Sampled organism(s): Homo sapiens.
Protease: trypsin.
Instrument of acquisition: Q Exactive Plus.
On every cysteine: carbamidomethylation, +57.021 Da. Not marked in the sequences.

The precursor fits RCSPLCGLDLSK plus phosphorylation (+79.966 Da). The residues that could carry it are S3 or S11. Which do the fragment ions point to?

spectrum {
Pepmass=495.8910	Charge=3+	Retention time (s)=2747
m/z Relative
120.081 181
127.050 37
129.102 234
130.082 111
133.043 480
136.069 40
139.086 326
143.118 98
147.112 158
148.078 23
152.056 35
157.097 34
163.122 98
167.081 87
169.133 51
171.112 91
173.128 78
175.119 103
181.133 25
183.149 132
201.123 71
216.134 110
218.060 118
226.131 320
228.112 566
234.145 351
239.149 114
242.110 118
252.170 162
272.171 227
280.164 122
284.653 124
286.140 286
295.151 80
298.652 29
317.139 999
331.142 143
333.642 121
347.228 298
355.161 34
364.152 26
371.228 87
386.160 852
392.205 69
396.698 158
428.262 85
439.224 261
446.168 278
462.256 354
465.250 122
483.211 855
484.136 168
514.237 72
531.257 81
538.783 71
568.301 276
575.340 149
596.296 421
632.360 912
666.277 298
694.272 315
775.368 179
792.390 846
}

So it is S3: RCS[+79.9663]PLCGLDLSK. Looking at y4 at 462.256, y6 at 632.360 and y7 at 792.390, the match is with S3, not with S11.

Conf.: firm
Matched peaks: 147.112 y1; 234.145 y2; 347.228 y3; 462.256 y4; 575.340 y5; 632.360 y6; 792.390 y7; 396.698 y7++; 317.139 b2; 484.136 b3; 694.272 b5; 129.102 y1-H2O; 216.134 y2-H2O; 775.368 y7-NH3; 386.160 b3-H3PO4; 483.211 b4-H3PO4; 242.110 b4-H3PO4++; 596.296 b5-H3PO4; 298.652 b5-H3PO4++; 666.277 a5; 143.118 GL-CO internal; 171.112 GL internal; 173.128 LS-CO internal; 201.123 LS internal; 218.060 CG internal; 286.140 GLD internal; 331.142 LCG internal; 446.168 CGLD internal; 133.043 imm. C(cam)